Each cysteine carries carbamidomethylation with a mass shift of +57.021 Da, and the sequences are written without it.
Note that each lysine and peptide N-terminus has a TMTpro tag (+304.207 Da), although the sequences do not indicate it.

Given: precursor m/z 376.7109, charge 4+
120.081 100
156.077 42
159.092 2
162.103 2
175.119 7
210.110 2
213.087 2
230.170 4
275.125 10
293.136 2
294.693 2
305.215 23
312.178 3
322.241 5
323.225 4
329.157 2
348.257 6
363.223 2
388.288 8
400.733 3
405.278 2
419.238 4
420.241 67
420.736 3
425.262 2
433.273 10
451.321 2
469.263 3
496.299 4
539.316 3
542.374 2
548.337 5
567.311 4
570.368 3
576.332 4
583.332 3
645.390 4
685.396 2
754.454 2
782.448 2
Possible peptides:
* DFPDKHH | almost certain
Molecular formula: C56[13C]14H104N14[15N]4O18 | Share of listed intensity explained: 77% | Cleavages seen: 6 of 6 | Source protein: NADH dehydrogenase [ubiquinone] 1 beta subcomplex subunit 6 (Ndufb6, A6IIR1) | Residues: 122-128 | Order taken from the database: none
Assigned peaks: [(120.081, "Imm-F"), (156.077, "y1"), (213.087, "internal PD"), (275.125, "y2-18"), (293.136, "y2"), (305.215, "cleaved tag"), (363.223, "y3^2"), (420.241, "b1"), (420.736, "y4^2"), (469.263, "y5^2"), (539.316, "a2"), (542.374, "internal KH-28"), (548.337, "internal DK"), (567.311, "b2"), (570.368, "internal KH"), (645.390, "internal PDK"), (685.396, "internal DKH"), (782.448, "internal PDKH")]

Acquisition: The material is from Rattus norvegicus. Conditions of this sample: strain: Wistar (RjHan:WI), male; material: liver; fraction: 1. Digested with trypsin. The measurements used Q Exactive HF as the mass spectrometer and HCD for fragmentation.